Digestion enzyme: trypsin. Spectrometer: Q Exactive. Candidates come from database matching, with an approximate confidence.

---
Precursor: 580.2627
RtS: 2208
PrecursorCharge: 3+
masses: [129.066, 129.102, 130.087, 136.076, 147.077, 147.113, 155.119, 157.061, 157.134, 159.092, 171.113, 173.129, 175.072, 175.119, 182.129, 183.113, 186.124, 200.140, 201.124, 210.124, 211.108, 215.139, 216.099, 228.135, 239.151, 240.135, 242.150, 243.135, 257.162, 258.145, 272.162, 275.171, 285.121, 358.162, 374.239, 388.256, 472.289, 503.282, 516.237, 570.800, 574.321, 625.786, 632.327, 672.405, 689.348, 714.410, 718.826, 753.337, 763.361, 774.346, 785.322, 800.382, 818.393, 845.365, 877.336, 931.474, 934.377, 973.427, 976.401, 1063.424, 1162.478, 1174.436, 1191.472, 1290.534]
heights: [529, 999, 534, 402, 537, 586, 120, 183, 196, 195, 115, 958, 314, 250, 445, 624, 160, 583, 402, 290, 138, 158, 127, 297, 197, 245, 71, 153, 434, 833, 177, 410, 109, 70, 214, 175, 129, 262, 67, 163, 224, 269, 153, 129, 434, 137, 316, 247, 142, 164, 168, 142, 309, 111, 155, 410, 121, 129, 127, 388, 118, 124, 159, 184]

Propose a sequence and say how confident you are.
SSQWSRDEMEEVQK (prob. 0.99)

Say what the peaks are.
- 129.102: y1-H2O
- 130.087: y1-NH3
- 147.077: a2
- 147.113: y1
- 157.061: b2-H2O
- 159.092: imm(W)
- 175.072: b2
- 243.135: y4-H2O^2+
- 257.162: y2-H2O
- 258.145: y2-NH3
- 275.171: y2
- 285.121: b3-H2O
- 358.162: b6-NH3^2+
- 374.239: y3
- 503.282: y4
- 625.786: y10^2+
- 632.327: y5
- 718.826: y11^2+
- 763.361: y6
- 774.346: y12-NH3^2+
- 976.401: b8
Probably mixed in: QVLEDADLQK, charge 2, m/z 579.80; its peaks: b2 228.135, y3 388.256, y5 574.321, y6 689.348, y7 818.393, y8 931.474